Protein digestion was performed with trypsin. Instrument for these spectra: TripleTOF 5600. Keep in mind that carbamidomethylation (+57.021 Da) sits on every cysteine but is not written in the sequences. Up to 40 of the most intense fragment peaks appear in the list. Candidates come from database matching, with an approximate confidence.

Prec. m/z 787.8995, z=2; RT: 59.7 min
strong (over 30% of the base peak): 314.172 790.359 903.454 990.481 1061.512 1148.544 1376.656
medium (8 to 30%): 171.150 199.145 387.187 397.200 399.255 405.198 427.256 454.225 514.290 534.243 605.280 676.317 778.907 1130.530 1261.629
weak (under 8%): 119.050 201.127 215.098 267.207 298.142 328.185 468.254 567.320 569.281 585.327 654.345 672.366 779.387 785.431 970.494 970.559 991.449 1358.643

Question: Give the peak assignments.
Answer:
* 171.150 = a2
* 199.145 = b2
* 314.172 = b3
* 328.185 = internal-VDL
* 387.187 = y3-H2O
* 405.198 = y3
* 427.256 = b4
* 514.290 = b5
* 534.243 = y4
* 567.320 = b6-H2O
* 585.327 = b6
* 605.280 = y5
* 654.345 = b7-H2O
* 672.366 = b7
* 676.317 = y6
* 779.387 = p-NH3²⁺
* 790.359 = y7
* 903.454 = y8
* 990.481 = y9
* 1061.512 = y10
* 1130.530 = y11-H2O
* 1148.544 = y11
* 1261.629 = y12
* 1358.643 = y13-H2O
* 1376.656 = y13

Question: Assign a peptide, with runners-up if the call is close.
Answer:
1. VVDLSASLNAAEEEK - 99%

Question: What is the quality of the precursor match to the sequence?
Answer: With a calculated m/z of 787.8990, the error comes to +0.6 ppm.

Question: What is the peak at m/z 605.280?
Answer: You are looking at y5 at m/z 605.280, which corresponds to the last 5 residues (AEEEK), charge 1+.

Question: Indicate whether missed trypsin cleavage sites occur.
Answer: No.

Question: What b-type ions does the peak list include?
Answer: b2, b3, b4, b5, b6 and b7.